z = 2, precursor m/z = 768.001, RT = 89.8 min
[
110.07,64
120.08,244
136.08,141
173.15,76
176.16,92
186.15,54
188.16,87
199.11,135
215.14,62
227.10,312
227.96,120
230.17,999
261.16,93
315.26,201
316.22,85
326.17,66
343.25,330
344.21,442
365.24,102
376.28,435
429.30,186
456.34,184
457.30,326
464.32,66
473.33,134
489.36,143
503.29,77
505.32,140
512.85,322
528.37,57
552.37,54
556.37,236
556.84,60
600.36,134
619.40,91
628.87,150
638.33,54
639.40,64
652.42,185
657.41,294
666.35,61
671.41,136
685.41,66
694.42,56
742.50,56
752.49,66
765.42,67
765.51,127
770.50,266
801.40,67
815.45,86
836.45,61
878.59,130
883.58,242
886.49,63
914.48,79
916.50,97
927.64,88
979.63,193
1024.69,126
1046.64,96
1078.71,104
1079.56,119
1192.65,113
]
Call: (tmt)-NIVTLLYIK(tmt) - 99%
Chemical formula: C68[13C]8H129N13[15N]2O17
Intensity explained: 50%
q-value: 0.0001
Protein: Unextended protein (uex, A0A0B7P9G0)
Protein positions: 420-428
Species: Drosophila melanogaster
Neutral mass: 1533.987 Da
Labelled peaks: 376.28 y1, 489.36 y2, 652.42 y3, 765.51 y4, 878.59 y5, 979.63 y6, 1078.71 y7, 344.21 b1, 457.30 b2, 556.37 b3, 657.41 b4, 770.50 b5, 883.58 b6, 1046.64 b7, 639.40 b4-H2O, 752.49 b5-H2O, 316.22 a1, 429.30 a2, 528.37 a3, 742.50 a5, 136.08 immonium Y, 230.17 intact tag

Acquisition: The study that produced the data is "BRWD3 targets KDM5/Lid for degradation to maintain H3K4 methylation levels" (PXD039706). Organism of origin: Drosophila melanogaster. Recorded for this sample: material: embryos; time: 18-24 h after egg laying; extract: anti-HA immunoprecipitation; mixed conditions: BRWD3-HA IP and Oregon-R control IP, 3 replicates each. The enzyme used for digestion was trypsin. Instrument: Orbitrap Fusion, HCD.